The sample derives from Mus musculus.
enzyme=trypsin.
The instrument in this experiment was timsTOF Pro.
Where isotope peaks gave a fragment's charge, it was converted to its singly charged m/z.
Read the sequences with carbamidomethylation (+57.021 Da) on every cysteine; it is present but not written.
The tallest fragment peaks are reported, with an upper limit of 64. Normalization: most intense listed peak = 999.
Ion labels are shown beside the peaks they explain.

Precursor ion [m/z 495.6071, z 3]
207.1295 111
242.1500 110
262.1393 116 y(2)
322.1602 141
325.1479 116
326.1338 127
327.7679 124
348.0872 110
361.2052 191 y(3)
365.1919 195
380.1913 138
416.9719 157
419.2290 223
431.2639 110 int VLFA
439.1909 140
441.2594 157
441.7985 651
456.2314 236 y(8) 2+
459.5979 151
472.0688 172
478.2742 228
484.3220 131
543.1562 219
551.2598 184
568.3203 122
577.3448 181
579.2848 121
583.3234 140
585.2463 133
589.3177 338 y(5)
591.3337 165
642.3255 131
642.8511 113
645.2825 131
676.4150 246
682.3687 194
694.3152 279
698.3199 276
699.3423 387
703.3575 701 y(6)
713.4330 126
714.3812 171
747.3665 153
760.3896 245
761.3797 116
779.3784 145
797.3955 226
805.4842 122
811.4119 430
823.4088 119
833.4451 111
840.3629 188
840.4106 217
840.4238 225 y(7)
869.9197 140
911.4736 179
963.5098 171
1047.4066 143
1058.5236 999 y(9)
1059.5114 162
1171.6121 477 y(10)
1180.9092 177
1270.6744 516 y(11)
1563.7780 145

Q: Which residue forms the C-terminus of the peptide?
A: Lysine, symbol K.

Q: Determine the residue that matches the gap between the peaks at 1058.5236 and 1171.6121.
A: Spacing 113.0885 -> leucine or isoleucine (L/I), residue mass 113.0841.

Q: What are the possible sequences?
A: TIVLFAHNDLVDK [99%]

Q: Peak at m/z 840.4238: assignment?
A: mz=840.4238; ion=y(7); description=the last 7 residues (HNDLVDK), charge 1+

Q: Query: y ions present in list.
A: y2, y3, y5, y6, y7, y8, y9, y10 and y11.

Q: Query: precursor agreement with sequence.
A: Referenced to the computed m/z of 495.6084, the error is -2.7 ppm.